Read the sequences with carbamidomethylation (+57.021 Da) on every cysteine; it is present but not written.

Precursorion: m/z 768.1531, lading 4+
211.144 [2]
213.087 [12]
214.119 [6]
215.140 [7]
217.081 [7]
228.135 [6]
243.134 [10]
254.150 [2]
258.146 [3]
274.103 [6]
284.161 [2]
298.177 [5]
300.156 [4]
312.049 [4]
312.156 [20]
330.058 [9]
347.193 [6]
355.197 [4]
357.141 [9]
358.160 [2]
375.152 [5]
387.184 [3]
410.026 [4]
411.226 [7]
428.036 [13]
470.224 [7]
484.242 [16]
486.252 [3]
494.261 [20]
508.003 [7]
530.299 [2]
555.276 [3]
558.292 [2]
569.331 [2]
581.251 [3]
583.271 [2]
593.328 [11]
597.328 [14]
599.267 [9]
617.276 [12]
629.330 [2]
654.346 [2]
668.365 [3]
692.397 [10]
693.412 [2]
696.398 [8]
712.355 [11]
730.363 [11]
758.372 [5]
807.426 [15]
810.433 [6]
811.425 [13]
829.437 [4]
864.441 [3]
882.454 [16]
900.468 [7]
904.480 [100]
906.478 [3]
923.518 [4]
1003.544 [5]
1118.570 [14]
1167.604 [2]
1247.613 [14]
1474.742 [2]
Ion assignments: y3+ +AEK (347.193); y4+ +F (494.261); y5+ +V (593.328); y6+ +V (692.397); y7+ +D (807.426); y8+ +P (904.480); y9+ +V (1003.544); y10+ +D (1118.570); y11+ +E (1247.613); y13+ +NI (1474.742); b2+ +DT (217.081); b3+ +G (274.103); b4+ +T (375.152); b6+ +IE (617.276); b7+ +I (730.363); b8+ +V (829.437); b9+ +A (900.468); y2-H2O+ (258.146); b4-H2O+ (357.141); b5-H2O+ (470.224); b6-H2O+ (599.267); b7-H2O+ (712.355); b8-H2O+ (811.425); b9-H2O+ (882.454); internal PL (211.144); internal PD (213.087); internal VN (214.119); internal TI (215.140); internal NI (228.135); internal IE (243.134); internal PLS (298.177); internal GEI (300.156); internal DVP (312.156); internal PLSG (355.197); internal IED (358.160); internal LSGE (387.184); internal VPDV (411.226); internal PLSGE (484.242); internal PDVVF (558.292); internal PLSGEI (597.328); internal PDVVFA (629.330)
Possible identities:
1. DTGTIEIVAPLSGEIVNIEDVPDVVFAEK, probability 99%
Formula: C137H221N31O48 | Theoretical neutral mass: 3068.5805 Da | Share of listed intensity explained: 82% | Neutral mass: 3068.583 Da

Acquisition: Phosphopeptide enrichment by HAMMOC; proteomics LC-MS/MS processed with MaxQuant. Cleaved with trypsin.